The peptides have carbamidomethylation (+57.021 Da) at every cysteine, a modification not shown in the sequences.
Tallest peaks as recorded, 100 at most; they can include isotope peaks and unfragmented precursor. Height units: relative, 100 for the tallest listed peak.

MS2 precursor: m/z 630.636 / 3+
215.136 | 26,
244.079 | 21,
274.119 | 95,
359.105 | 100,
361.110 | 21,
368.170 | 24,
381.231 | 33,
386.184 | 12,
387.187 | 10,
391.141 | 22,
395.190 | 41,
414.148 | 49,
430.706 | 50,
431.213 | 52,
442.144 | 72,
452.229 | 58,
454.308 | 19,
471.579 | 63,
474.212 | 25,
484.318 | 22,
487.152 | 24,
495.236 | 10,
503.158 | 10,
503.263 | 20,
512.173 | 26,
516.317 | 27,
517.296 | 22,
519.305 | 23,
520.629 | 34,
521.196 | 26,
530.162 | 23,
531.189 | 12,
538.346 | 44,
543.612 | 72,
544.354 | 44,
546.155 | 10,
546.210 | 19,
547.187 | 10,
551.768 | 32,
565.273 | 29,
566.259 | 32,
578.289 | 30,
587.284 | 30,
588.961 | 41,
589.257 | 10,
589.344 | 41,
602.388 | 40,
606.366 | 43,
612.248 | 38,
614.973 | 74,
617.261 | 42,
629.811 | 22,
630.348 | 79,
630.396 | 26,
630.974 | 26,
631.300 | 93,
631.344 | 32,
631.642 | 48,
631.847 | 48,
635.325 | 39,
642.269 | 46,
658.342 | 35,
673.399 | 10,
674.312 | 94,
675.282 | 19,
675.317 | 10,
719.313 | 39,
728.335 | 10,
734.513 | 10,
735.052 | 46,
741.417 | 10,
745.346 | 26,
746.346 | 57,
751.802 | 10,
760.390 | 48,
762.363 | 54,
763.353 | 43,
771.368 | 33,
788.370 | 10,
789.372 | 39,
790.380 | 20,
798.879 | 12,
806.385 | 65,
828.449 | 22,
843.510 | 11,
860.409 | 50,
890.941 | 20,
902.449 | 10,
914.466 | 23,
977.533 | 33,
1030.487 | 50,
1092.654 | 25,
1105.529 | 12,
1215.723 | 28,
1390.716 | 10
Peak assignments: a2 = 244.079 | b3 = 359.105 | y3 = 381.231 | y6-18^2 = 386.184 | y6^2 = 395.190 | y7^2 = 430.706 | b4-18 = 442.144 | internal KLLE = 484.318 | y8^2 = 495.236 | b5-17 = 530.162 | b5 = 547.187 | y9^2 = 551.768 | b6 = 675.282 | b13-18^2 = 746.346 | y6-18 = 771.368 | b7 = 788.370 | y6 = 789.372 | y6 isotope = 790.380 | y7 = 860.409 | b9 = 1030.487
Leading candidate: [Gln->pyro-Glu]-QCSTSKLLEACTFHKP - 99%
Matched intensity: 22%
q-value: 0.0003
Observed mass: 1888.886 Da

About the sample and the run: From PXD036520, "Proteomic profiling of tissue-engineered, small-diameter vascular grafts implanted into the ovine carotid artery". Taxonomy: Ovis aries. Proteomic profiling of biodegradable small-diameter tissue-engineered vascular grafts explanted from the sheep carotid artery after long-term implantation, to find molecular signatures of graft remodelling or failure. Grafts are compared with intact contralateral carotid arteries from the same animals. enzyme=trypsin. Instrument | timsTOF Pro.